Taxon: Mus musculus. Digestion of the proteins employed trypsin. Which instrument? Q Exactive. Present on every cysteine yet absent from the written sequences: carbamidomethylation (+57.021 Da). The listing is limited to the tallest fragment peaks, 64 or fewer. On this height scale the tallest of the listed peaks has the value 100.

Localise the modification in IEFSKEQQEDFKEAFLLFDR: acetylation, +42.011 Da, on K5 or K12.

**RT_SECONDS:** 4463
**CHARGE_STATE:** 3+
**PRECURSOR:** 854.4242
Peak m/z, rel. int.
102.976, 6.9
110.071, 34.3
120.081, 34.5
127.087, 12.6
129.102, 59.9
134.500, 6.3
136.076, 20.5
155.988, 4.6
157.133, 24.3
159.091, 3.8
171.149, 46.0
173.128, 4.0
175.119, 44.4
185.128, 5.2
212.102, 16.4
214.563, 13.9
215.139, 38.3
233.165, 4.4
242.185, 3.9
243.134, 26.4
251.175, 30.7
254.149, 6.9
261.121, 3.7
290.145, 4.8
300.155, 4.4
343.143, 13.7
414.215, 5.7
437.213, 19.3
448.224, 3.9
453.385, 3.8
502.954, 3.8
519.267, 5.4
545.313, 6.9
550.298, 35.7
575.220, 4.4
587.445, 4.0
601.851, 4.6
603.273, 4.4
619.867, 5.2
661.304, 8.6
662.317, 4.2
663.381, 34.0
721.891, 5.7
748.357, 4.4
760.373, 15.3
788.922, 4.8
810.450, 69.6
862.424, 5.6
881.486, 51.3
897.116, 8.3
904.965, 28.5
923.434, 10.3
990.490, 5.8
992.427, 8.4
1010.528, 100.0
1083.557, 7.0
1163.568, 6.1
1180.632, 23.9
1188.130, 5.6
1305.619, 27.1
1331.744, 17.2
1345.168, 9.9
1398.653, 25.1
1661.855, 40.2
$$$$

The evidence from b7 at 862.424, b8 at 990.490 and y9 at 1180.632 fits K12 and not K5. K12 is the modified position, so the peptide reads IEFSKEQQEDFK[Acetyl]EAFLLFDR.

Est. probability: 99%
Fragment annotation: 175.12 is y1, 290.15 is y2, 437.21 is y3, 550.30 is y4, 663.38 is y5, 810.45 is y6, 881.49 is y7, 1010.53 is y8, 1180.63 is y9, 243.13 is b2, 862.42 is b7, 990.49 is b8, 215.14 is a2, 300.16 is int K[Acetyl]E, 120.08 is immonium F